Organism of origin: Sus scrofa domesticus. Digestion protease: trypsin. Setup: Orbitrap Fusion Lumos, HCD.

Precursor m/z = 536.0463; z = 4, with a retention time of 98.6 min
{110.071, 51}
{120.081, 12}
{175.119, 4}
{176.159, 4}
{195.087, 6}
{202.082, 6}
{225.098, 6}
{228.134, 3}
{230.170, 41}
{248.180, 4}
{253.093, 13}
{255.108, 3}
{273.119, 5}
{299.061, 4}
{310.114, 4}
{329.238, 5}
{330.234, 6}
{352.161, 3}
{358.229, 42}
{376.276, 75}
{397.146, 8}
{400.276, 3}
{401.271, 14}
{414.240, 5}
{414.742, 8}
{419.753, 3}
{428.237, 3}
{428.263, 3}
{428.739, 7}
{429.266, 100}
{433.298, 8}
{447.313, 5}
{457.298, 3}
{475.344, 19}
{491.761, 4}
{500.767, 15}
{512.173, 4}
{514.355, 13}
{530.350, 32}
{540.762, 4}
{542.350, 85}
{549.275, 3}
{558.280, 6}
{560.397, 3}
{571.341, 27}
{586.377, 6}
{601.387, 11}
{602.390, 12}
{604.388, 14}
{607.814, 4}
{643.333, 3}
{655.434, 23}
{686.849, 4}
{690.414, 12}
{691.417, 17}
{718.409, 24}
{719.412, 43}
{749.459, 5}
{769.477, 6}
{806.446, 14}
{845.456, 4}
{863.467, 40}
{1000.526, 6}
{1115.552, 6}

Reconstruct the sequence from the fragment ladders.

The precursor, m/z 536.0463 with charge state 4+, has neutral mass 2140.156 Da.

Series: y; read from: C-terminus; start: water plus a proton (19.018):
y1 376.276: +357.258 = K(+229.16)
y2 475.344: +99.068 = V
y3 604.388: +129.044 = E
y4 719.412: +115.024 = D
y5 806.446: +87.034 = S
y6 863.467: +57.021 = G
y7 1000.526: +137.059 = H
y8 1115.552: +115.026 = D
Subtracting the last y ion from MH+: 1025.61 = residues not identified by this step

b series from the N-terminal end, starting value H+ (1.007):
b1 358.229: +357.222 = Q with the terminal +229.16
b2 429.266: +71.037 = A
b3 542.350: +113.084 = L/I
b4 655.434: +113.084 = L/I
b5 769.477: +114.043 = N

The complement of y 1115.552 lies 257.14 from b 769.477: a gap (could be R + T, in either order)

These singly charged ions give only part of the sequence: (+229.16)-QALLN<gap 257.14>DHGSDEVK(+229.16). I and L are not distinguished.

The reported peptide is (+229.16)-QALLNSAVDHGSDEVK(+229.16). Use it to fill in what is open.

The gap of 257.14 is SAV, calculated 257.138.
Whole peptide: calculated 2140.153 Da, measured 2140.156.

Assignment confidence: 0.99
Peak identities: 110.07 is imm. H, 195.09 is internal HG, 202.08 is internal NS, 225.10 is internal DH-CO, 228.13 is internal LN, 230.17 is cleaved tag, 253.09 is internal DH, 255.11 is internal NSA-H2O, 273.12 is internal NSA, 310.11 is internal DHG, 330.23 is a1, 352.16 is internal VDH, 358.23 is b1, 376.28 is y1, 397.15 is internal DHGS, 401.27 is a2, 429.27 is b2, 475.34 is y2, 491.76 is y7-H2O^2, 500.77 is y7^2, 514.36 is a3, 542.35 is b3, 549.28 is y8-H2O^2, 558.28 is y8^2, 586.38 is y3-H2O, 604.39 is y3, 607.81 is y9^2, 643.33 is y10^2, 655.43 is b4, 686.85 is y11^2, 719.41 is y4, 769.48 is b5, 806.45 is y5, 845.46 is y6-H2O, 863.47 is y6, 1000.53 is y7, 1115.55 is y8
Probably co-isolated: (+229.16)-VAGNFHFAPGK(+229.16) (3+, m/z 534.98): 400.28 is b2, 433.30 is y2, 457.30 is b3, 530.35 is y3, 571.34 is b4, 601.39 is y4, 718.41 is b5